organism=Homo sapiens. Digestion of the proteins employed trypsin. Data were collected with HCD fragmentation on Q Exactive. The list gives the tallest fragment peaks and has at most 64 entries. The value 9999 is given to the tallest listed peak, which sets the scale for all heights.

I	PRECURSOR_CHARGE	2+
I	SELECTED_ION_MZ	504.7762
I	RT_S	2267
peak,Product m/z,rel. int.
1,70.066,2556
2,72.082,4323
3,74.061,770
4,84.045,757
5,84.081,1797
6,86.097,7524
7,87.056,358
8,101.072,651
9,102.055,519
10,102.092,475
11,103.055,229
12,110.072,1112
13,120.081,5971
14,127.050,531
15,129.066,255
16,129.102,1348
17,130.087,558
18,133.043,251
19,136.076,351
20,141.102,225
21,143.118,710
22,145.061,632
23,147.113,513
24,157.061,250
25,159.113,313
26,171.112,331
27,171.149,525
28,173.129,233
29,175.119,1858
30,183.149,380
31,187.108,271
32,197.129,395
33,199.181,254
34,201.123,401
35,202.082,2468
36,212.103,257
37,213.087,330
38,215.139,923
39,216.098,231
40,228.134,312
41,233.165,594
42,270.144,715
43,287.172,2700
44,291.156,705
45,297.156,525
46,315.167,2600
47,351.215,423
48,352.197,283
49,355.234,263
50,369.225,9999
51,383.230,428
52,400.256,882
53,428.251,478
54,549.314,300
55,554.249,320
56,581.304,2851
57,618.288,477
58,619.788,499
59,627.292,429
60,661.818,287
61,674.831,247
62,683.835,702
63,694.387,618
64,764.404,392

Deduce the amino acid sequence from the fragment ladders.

The 2+ precursor ion, m/z 504.7762, has neutral mass 1007.538 Da.

y ions: C-terminus first, starting mass water plus a proton (19.018):
y1 175.119: +156.101 = R
y3 369.225: +194.106 = possibly P + P
y5 581.304: +212.079 = a mass that would fit D + P
y6 694.387: +113.083 = L/I
Whole peptide (MH+) minus the last y ion: 314.16 = a mass that would fit K + W

b ions in order from the N-terminus, measured from a proton (1.007):
b2 145.061: +144.054 = a mass that would fit G + S
b3 202.082: +57.021 = G
b4 315.167: +113.085 = L/I
b5 428.251: +113.084 = L/I

Putting the steps together: [144.054]GLL[212.079][194.106]R. This is not a full sequence. Leu and Ile weigh the same, so both are written L.

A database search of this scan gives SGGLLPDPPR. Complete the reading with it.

144.054 = SG (calculated 144.053)
212.079 = PD (calculated 212.080)
194.106 = PP (calculated 194.106)
Total: 1007.540 Da calculated, 1007.538 Da from the precursor.

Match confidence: very high
What each peak is: P immonium = 70.07 | L/I immonium = 86.10 | b2-H2O = 127.05 | internal-GL-CO = 143.12 | b2 = 145.06 | internal-GL = 171.11 | y1 = 175.12 | b3 = 202.08 | internal-PD = 213.09 | internal-GGL = 228.13 | a4 = 287.17 | y5^2 = 291.16 | b4-H2O = 297.16 | b4 = 315.17 | y3-H2O = 351.22 | y3-NH3 = 352.20 | y3 = 369.23 | a5 = 400.26 | b5 = 428.25 | y5 = 581.30 | y6 = 694.39